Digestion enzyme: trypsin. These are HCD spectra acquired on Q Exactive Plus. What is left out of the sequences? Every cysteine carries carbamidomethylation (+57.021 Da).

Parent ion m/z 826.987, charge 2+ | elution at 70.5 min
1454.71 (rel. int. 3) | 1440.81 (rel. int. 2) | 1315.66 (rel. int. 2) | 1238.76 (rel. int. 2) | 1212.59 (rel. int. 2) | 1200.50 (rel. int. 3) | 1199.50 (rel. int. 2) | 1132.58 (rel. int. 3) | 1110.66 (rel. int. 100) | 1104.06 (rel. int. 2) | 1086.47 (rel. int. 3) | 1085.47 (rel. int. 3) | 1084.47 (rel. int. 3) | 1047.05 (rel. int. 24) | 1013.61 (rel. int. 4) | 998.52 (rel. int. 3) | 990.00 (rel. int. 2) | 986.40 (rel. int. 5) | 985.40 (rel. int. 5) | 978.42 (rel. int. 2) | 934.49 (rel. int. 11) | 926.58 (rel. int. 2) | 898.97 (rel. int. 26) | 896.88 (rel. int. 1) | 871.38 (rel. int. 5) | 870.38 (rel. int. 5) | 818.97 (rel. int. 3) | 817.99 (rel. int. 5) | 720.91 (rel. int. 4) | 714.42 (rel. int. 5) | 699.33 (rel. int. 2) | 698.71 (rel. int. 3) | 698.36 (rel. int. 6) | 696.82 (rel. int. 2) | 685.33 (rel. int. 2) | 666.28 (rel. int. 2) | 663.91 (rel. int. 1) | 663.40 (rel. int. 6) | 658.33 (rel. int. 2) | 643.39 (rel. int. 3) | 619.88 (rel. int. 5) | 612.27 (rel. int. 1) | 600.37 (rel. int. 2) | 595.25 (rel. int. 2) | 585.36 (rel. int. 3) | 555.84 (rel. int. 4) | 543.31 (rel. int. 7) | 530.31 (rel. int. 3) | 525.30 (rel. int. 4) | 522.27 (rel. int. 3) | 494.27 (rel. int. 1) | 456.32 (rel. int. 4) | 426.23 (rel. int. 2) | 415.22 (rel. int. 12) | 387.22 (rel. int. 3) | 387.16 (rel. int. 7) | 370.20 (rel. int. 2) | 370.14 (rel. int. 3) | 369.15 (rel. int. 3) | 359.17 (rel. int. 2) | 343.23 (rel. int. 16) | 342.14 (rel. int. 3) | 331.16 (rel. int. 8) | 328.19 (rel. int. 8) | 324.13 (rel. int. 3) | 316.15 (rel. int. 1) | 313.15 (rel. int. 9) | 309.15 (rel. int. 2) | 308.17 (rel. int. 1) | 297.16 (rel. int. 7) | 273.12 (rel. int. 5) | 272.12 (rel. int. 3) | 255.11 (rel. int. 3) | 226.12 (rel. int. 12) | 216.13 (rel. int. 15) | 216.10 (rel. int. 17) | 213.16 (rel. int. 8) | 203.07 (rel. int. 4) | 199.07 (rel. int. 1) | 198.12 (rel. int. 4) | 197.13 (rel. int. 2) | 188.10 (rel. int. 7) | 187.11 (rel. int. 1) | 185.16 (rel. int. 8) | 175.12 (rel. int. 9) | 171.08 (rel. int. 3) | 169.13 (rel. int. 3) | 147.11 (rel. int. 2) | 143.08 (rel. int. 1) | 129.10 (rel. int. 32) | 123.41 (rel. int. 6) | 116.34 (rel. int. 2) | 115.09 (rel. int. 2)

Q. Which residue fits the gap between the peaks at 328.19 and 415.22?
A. Taking the difference yields 87.03, in agreement with serine (S), residue mass 87.03.

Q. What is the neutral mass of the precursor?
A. 1651.959 Da, found by subtracting 1.00728 from the m/z and multiplying the difference by 2.

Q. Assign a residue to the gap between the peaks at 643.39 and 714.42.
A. The interval measures 71.03 and matches alanine (A), residue mass 71.04.

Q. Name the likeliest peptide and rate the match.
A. VLDSKPSVLALNIQR, 0.99

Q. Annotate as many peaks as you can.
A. y1 175.12, a2 185.16, b2 213.16, internal-DSK-H2O 313.15, internal-LDS 316.15, b3 328.19, internal-DSK 331.16, a4 387.22, b4 415.22, b5-H2O 525.30, y4 530.31, b5 543.31, y10^2+ 555.84, y11^2+ 619.88, y5 643.39, y12^2+ 663.40, y6 714.42, y13^2+ 720.91, parent-H2O^2+ 817.99, y8 926.58, y9 1013.61, y10 1110.66, y11 1238.76, y13 1440.81
Likely co-fragmented peptide: NTGNPQAPGTLIGASRDEDELPVK [z=3] - y1 147.11, b2 216.10, b3 273.12, y3 343.23, b4 387.16, y4 456.32, y5 585.36, b6 612.27, y12 1315.66